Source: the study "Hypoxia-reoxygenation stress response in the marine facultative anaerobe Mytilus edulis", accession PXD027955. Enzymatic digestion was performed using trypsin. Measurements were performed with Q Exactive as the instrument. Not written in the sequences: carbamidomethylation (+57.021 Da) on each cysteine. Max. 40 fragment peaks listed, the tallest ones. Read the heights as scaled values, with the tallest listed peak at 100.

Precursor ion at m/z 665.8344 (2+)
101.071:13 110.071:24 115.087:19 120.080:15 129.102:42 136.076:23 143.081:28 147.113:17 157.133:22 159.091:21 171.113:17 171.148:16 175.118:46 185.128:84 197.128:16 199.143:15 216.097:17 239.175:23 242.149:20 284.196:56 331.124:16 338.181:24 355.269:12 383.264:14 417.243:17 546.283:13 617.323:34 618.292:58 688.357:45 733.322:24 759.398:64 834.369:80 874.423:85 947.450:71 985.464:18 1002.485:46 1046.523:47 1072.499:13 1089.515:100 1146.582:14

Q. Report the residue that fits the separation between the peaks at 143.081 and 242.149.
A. The two peaks differ by 99.068; this matches valine (V), residue mass 99.068.

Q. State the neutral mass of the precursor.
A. 1329.654 Da, which is the difference m/z − 1.00728 multiplied by 2.

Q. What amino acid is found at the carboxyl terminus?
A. It is arginine (R).

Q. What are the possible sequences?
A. AAVSQDAAAELER
P(correct): 0.99
Not ruled out: n/a

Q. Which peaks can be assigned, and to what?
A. 175.118 = y(1)+; 417.243 = y(3)+; 546.283 = y(4)+; 617.323 = y(5)+; 688.357 = y(6)+; 759.398 = y(7)+; 874.423 = y(8)+; 1002.485 = y(9)+; 1089.515 = y(10)+; 143.081 = b(2)+; 242.149 = b(3)+; 985.464 = y(9)-NH3+; 115.087 = a(2)+; 171.113 = internal AV; 216.097 = internal SQ; 331.124 = internal SQD; 101.071 = imm Q

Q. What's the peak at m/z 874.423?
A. m/z 874.423 represents y(8)+, namely the last 8 residues (DAAAELER), charge 1+.

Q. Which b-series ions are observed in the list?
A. b2 and b3.

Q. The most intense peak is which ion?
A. mz=1089.515; ion=y(10)+; description=the last 10 residues (SQDAAAELER), charge 1+

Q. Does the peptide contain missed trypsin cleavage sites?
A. No, none.